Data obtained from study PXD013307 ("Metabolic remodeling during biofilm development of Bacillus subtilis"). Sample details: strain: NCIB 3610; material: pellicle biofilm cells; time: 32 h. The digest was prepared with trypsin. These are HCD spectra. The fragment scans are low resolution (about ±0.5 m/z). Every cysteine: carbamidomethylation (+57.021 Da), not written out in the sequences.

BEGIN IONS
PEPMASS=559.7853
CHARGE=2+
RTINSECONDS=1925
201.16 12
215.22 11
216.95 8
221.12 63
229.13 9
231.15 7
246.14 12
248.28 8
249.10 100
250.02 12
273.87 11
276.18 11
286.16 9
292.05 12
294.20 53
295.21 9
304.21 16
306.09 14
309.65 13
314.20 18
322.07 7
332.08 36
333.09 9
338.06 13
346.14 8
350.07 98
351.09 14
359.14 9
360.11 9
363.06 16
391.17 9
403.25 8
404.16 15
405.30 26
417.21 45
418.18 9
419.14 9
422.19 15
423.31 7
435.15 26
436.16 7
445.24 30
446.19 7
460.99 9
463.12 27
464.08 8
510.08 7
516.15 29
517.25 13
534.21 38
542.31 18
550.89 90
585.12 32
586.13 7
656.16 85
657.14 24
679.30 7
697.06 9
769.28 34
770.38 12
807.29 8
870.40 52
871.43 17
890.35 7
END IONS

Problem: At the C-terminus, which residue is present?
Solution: That is lysine (K).

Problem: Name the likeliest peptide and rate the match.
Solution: [Gln->pyro-Glu]-QHTIAYQFK (confidence 0.99)

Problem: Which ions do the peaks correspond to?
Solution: b2 = 249.10, b3 = 350.07, p-H2O++ = 550.89, y5 = 656.16, a2 = 221.12, y2 = 294.20, y7 = 870.40, b5 = 534.21, b3-H2O = 332.08, y6 = 769.28, y4 = 585.12, b4-H2O = 445.24, b5-H2O = 516.15, b4 = 463.12, y5 M+1 = 657.14, y7 M+1 = 871.43, y3 = 422.19, b3 M+1 = 351.09, b5-H2O M+1 = 517.25, y6 M+1 = 770.38, y2-H2O = 276.18, b4 M+1 = 464.08, b7-H2O = 807.29, y4 M+1 = 586.13, b6-H2O = 679.30, a3 = 322.07, b2-H2O = 231.15